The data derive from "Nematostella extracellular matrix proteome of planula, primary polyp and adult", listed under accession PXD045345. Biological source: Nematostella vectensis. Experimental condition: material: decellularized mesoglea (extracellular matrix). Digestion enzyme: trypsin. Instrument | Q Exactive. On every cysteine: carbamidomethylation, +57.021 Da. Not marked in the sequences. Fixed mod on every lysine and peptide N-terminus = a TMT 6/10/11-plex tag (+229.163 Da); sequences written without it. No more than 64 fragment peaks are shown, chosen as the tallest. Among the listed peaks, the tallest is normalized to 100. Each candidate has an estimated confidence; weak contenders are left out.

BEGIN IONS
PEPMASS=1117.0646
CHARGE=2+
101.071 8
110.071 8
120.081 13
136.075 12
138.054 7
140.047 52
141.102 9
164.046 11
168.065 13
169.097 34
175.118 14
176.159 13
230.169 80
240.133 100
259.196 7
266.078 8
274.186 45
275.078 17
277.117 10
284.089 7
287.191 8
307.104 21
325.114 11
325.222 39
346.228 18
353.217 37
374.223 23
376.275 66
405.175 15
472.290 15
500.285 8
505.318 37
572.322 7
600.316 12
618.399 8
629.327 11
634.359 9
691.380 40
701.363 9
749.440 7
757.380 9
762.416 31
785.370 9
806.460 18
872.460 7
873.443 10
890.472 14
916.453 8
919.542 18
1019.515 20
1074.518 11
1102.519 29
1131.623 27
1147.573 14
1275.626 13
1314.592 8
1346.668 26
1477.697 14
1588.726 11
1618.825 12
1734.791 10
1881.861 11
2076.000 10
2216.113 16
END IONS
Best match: GSPETTNGEPDIGMLEK
Confidence: 90%
Formula: C89[13C]8H159N21[15N]2O34S
Monoisotopic mass: 2232.1350 Da
Explained intensity: 33%
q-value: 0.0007
Source protein: Intraflagellar transport protein 122 homolog (NEMVEDRAFT_v1g244089, A7SB90)
Stretches of unproven order: P3-E4, T6-N7, G8-E9, P10-D11
Peaks accounted for: 376.275 y1, 505.318 y2, 618.399 y3, 749.440 y4, 806.460 y5, 919.542 y6, 1131.623 y8, 287.191 b1, 374.223 b2, 600.316 b4, 701.363 b5, 916.453 b7, 1102.519 b9, 1314.592 b11, 259.196 a1, 346.228 a2, 572.322 a4, 1074.518 a9, 230.169 intact tag